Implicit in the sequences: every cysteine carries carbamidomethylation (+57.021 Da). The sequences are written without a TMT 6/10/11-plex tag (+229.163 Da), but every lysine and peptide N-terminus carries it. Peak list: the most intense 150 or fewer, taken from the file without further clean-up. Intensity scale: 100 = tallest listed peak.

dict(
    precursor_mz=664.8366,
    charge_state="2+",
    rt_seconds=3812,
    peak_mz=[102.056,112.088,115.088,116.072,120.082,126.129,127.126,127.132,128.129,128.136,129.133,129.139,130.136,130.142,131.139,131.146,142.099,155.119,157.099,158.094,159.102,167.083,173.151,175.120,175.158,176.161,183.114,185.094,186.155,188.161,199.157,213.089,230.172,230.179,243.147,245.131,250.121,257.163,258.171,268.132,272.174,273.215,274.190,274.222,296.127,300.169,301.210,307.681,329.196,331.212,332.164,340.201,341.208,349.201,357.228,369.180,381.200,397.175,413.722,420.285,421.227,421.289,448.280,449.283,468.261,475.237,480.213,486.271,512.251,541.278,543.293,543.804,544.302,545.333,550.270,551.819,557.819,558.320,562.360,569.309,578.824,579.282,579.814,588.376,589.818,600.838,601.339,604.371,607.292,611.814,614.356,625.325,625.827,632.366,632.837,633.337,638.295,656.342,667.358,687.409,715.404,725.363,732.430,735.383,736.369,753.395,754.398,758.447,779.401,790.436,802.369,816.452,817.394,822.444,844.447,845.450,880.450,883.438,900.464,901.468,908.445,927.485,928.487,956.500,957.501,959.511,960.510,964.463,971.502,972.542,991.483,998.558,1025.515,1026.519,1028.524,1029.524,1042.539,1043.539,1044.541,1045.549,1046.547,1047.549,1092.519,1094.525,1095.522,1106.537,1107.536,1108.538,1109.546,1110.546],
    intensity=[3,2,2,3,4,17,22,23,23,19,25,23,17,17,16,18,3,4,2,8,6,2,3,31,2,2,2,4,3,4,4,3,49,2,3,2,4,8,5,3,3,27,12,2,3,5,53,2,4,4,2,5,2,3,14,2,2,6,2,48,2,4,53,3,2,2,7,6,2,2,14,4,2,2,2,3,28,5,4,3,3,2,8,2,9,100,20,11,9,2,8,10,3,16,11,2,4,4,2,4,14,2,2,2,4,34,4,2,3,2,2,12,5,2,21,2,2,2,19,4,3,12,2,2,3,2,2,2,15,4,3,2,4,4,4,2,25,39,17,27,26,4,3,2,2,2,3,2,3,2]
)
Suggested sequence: AFPSM[Oxidation]EM[Oxidation]VR, probability 0.99
Mods: oxidation on M5 and oxidation on M7 | Chemical formula: C54[13C]4H94N13[15N]O17S2 | Explained intensity: 49% | Bonds covered: 8 of 8 | Organism: Desulfitobacterium hafniense | Measured neutral mass: 1327.659 Da | Order taken from the database: none
Fragment ions:
102.056 imm(E)
112.088 imm(R-17)
120.082 imm(F)
126.129 tag reporter
127.126 tag reporter
127.132 tag reporter
128.129 tag reporter
128.136 tag reporter
129.133 tag reporter
129.139 tag reporter
130.136 tag reporter
130.142 tag reporter
131.139 tag reporter
131.146 tag reporter
158.094 y1-17
175.120 y1
230.172 intact tag
257.163 y2-17
273.215 a1
274.190 y2
301.210 b1
332.164 FPS internal
357.228 y3-64
420.285 a2
421.227 y3
421.289 a2 13C
448.280 b2
449.283 b2 13C
486.271 y4-64
545.333 b3
550.270 y4
604.371 a4
614.356 b4-18
632.366 b4
632.837 prec-64(2+)
633.337 prec-64(2+) 13C
715.404 b5-64
779.401 b5
817.394 y7-64
844.447 b6-64
845.450 b6-64 13C
880.450 a6
908.445 b6
964.463 y8-64
991.483 b7-64

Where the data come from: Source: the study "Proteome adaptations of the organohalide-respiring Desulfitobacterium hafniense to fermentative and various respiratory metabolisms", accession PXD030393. Sample organism: Desulfitobacterium hafniense DCB-2. Sample details: strain: DCB-2; material: cells; extract: OFF-Gel peptide fraction; fraction: 07. The sample was digested using trypsin. Spectra from Orbitrap Fusion Lumos, fragmentation method HCD.